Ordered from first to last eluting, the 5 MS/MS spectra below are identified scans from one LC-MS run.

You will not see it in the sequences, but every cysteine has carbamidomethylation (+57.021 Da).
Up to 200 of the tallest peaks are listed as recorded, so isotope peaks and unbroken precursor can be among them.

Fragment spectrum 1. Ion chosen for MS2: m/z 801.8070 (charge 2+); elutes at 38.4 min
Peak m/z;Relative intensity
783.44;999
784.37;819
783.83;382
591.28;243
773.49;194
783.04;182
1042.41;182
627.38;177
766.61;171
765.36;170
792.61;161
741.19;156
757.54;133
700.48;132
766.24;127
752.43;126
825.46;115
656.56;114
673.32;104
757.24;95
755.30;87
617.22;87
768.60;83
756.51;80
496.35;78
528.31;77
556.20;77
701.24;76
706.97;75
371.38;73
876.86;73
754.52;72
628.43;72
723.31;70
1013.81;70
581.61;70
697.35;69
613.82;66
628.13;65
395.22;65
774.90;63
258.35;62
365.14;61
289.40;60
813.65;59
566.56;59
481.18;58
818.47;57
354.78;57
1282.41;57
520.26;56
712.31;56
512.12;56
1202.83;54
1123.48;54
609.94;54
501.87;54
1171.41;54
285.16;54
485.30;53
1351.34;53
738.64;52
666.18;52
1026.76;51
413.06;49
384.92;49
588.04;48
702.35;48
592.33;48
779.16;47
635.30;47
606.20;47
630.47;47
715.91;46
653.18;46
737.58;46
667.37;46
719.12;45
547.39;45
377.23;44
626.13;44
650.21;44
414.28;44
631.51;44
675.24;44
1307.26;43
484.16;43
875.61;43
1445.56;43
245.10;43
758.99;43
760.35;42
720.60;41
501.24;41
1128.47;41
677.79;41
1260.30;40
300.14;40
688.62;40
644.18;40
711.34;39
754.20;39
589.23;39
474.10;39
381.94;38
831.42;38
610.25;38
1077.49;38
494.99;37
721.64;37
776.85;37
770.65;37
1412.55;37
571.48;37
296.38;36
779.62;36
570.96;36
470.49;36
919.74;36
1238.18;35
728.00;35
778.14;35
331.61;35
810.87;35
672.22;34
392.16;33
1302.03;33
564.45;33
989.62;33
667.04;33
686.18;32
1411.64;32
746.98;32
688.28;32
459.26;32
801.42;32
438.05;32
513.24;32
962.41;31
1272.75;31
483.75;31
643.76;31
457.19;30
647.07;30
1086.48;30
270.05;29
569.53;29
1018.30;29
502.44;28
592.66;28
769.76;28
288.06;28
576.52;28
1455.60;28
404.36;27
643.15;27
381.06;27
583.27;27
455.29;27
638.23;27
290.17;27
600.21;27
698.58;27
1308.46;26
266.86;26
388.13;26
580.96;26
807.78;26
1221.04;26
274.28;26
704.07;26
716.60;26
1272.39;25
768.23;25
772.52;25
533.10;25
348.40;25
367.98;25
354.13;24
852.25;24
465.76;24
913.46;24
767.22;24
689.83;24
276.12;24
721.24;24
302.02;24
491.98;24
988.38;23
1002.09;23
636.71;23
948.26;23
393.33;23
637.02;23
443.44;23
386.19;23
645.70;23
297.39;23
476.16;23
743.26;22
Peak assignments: y_4 = 481.18 | y_7 +ASW = 825.46 | y_9 +GC = 1042.41 | y_10 +E = 1171.41 | y_14 2+ = 773.49 | b_12 = 1282.41 | p-H2O 2+ = 792.61
First choice: GDSATEGCASWCSSK (confidence 90%)

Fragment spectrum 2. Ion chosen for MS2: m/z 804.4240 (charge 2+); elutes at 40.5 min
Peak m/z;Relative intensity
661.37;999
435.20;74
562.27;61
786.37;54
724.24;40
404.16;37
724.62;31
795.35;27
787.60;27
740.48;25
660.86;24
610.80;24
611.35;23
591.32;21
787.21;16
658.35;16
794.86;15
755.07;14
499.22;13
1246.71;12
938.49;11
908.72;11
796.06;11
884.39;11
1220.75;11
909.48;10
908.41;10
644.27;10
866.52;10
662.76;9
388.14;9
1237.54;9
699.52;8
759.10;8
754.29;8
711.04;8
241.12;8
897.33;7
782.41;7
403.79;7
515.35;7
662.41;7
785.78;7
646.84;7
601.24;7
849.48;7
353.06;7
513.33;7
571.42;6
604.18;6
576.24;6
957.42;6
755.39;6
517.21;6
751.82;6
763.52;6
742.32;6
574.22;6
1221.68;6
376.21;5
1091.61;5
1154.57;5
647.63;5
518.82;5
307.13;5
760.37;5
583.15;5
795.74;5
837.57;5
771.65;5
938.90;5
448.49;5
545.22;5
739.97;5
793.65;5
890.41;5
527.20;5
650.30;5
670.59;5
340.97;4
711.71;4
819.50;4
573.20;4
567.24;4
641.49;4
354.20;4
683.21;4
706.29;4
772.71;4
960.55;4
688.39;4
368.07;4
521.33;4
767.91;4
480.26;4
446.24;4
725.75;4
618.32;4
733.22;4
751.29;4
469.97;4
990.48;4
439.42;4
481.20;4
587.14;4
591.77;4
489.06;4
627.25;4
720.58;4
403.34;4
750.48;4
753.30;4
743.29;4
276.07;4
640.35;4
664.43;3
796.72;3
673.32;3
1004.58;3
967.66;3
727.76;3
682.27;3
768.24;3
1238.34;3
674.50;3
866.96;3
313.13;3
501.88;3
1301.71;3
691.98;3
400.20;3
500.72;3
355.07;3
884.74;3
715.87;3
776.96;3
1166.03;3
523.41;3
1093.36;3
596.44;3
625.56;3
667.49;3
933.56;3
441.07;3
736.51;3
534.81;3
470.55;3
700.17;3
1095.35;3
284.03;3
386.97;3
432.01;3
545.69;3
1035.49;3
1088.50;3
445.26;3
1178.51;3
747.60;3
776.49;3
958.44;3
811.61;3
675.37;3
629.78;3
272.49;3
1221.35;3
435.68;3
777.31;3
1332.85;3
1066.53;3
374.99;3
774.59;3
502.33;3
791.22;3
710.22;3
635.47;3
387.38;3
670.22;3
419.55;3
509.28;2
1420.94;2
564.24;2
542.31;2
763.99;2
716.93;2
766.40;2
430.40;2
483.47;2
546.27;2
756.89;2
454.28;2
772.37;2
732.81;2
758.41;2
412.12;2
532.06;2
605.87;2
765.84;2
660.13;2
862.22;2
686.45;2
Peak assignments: y_6 = 724.24 | p-H2O 2+ = 795.35
First choice: LGLSGNQTLPQHSQK (confidence 90%)

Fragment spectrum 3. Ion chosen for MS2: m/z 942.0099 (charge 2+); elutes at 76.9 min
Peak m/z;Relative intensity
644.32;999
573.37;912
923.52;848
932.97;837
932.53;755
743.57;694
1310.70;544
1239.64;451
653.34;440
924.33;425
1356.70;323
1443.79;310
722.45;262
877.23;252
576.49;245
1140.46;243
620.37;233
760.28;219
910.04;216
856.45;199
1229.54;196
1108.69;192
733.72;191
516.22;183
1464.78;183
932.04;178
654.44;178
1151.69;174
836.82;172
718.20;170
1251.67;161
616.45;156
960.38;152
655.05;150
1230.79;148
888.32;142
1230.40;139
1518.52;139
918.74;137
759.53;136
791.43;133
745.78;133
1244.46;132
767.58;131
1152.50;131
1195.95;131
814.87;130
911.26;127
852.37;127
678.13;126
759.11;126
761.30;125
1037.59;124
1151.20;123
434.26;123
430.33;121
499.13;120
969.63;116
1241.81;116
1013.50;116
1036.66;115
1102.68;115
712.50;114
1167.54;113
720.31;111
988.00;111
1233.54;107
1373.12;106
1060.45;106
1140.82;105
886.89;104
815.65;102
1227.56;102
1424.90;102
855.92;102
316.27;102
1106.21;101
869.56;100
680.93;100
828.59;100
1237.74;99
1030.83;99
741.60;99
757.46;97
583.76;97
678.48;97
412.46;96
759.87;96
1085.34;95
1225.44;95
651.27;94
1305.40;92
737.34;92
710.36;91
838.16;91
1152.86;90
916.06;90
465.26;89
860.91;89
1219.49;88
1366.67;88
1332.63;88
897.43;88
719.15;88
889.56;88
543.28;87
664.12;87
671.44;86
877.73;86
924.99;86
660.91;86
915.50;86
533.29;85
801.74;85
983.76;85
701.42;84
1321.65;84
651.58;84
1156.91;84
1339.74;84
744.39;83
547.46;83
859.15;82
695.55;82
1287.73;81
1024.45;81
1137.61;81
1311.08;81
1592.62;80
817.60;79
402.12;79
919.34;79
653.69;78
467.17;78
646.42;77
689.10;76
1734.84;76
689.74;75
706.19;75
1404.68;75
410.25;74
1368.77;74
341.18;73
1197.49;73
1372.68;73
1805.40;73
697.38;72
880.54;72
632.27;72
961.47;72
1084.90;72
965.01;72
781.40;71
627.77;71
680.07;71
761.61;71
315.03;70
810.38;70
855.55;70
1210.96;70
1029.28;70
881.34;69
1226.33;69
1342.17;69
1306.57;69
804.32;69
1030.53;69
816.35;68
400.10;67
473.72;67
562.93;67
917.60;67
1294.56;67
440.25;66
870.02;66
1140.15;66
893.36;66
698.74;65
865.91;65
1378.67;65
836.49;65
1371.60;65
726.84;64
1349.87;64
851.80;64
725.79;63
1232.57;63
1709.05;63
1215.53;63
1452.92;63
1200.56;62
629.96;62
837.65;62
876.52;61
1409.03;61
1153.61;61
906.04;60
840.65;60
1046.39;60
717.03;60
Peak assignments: y_6 = 516.22 | y_7 +G = 573.37 | y_8 +A = 644.32 | y_9 +V = 743.57 | y_10 +L = 856.45 | y_11 +I = 969.63 | y_15 = 1356.70 | y_16 +S = 1443.79 | y_16 2+ = 722.45 | b_4 = 341.18 | b_5 +V = 440.25 | b_13 = 1239.64 | b_14 +A = 1310.70 | b_16 +GP = 1464.78 | y_5-NH3 = 402.12 | b_9-H2O = 781.40 | b_10-NH3 = 897.43 | p-H2O 2+ = 932.97 | y_9 isotope = 744.39
First choice: VVAAVSGNTDILVAGPGAGSK (confidence 90%)

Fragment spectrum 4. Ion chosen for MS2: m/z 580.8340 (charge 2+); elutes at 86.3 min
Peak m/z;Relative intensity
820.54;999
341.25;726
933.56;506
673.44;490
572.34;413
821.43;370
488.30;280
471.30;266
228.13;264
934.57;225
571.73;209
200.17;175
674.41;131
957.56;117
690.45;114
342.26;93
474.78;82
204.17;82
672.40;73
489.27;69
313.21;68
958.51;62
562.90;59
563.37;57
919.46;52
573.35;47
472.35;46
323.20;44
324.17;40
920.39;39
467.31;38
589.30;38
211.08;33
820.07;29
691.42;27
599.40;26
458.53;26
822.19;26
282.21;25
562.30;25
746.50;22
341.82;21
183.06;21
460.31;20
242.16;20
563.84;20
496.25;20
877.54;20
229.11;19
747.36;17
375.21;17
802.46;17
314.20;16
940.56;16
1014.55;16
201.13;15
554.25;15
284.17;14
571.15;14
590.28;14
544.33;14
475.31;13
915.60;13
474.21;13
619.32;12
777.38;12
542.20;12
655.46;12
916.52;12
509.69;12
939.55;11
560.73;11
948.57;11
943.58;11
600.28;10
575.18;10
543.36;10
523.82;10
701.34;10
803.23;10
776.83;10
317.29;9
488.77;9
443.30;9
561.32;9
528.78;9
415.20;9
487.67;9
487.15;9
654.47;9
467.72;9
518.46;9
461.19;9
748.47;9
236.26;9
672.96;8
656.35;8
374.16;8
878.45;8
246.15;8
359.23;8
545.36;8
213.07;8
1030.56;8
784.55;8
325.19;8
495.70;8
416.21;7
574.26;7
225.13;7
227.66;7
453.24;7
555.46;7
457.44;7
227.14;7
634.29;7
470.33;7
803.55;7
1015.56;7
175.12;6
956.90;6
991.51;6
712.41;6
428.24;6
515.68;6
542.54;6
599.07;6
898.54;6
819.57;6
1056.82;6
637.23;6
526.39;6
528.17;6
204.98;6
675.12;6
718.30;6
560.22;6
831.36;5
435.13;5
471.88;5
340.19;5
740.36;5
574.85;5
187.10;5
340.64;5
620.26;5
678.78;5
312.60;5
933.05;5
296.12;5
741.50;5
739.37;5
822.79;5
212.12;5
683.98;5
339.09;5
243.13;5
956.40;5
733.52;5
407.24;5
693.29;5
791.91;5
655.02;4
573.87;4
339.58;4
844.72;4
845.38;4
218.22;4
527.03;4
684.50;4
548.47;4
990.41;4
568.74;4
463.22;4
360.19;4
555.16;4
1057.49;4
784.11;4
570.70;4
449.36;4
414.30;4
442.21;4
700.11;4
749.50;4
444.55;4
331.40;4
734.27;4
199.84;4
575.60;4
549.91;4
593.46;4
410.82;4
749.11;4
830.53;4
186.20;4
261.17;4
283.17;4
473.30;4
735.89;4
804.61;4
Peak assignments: y_2 +GK = 204.17 | y_6 = 572.34 | y_7 +T = 673.44 | y_8 +F = 820.54 | y_9 +L = 933.56 | y_9 2+ = 467.31 | b_2 +NL = 228.13 | b_3 +L = 341.25 | b_4 +F = 488.30 | b_5 +T = 589.30 | b_6 +T = 690.45 | b_9 +PGI = 957.56 | b_2-NH3 = 211.08 | b_3-H2O = 323.20 | b_6-H2O = 672.40 | a_2 = 200.17 | a_3 = 313.21 | a_4 = 460.31 | y_5 or b_4-NH3 = 471.30 | p-H2O 2+ = 571.73 | y_6 isotope = 573.35 | b_5 isotope = 590.28 | y_7 isotope = 674.41 | b_6 isotope = 691.42 | y_8 isotope = 821.43 | y_9 isotope = 934.57 | b_9 isotope = 958.51
First choice: NLLFTTPGIGK (confidence 99%)

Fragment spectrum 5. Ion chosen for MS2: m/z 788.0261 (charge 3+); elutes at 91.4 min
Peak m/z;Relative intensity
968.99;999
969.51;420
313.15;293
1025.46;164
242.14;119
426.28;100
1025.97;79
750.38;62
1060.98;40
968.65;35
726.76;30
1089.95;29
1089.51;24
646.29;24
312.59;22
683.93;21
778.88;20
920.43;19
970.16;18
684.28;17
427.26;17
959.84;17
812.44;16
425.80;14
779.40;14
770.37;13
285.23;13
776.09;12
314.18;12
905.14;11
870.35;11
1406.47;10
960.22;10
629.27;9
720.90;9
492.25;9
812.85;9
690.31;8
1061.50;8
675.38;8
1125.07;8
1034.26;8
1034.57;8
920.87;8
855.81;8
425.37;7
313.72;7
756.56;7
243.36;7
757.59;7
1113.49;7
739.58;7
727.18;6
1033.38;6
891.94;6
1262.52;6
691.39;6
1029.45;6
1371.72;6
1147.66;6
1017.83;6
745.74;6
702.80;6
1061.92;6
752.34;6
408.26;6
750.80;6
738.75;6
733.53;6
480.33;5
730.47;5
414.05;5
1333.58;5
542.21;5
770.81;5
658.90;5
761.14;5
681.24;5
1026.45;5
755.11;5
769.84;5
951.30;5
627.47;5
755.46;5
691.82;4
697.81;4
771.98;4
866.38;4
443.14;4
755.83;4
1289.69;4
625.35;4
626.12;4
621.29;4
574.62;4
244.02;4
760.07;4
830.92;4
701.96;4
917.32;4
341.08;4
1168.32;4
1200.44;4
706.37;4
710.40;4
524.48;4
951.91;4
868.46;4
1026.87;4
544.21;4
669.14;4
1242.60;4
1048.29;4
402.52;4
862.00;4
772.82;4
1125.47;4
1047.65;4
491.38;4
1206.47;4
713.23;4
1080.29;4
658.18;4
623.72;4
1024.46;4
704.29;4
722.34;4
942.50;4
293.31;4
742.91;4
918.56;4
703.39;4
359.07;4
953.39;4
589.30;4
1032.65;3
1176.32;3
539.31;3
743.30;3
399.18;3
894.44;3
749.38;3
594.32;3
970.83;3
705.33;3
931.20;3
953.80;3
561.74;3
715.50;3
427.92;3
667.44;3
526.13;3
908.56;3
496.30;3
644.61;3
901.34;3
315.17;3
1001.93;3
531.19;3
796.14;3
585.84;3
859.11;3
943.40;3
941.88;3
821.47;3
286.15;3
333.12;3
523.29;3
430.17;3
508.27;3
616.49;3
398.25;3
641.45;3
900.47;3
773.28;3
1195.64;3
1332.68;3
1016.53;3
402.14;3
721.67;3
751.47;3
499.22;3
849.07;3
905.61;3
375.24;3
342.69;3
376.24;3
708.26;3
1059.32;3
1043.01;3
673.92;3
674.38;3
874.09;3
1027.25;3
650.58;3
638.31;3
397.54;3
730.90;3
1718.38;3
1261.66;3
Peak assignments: y_5 = 646.29 | y_16 2+ = 968.99 | y_17 2+ +L = 1025.46 | y_17 3+ = 683.93 | y_18 2+ +A = 1060.98 | y_19 2+ +G = 1089.95 | y_19 3+ = 726.76 | b_3 +(+42.01)-AAG = 242.14 | b_4 +A = 313.15 | b_5 +L = 426.28 | b_5 isotope = 427.26
First choice: (+42.01)-AAGALPESFCEGFHEADEVRK (confidence 90%)

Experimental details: The sample is from Prymnesium parvum. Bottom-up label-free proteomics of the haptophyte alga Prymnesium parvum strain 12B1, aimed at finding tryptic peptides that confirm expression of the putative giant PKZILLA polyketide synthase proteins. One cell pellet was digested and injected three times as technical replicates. Sample conditions: strain: 12B1; material: lyophilized cell pellet; extract: tryptic peptides (urea/SDS lysate). Proteins were proteolysed with trypsin. Spectra from Orbitrap Fusion, fragmentation method CID. Fragments were measured at unit resolution, so match them within 0.5 m/z.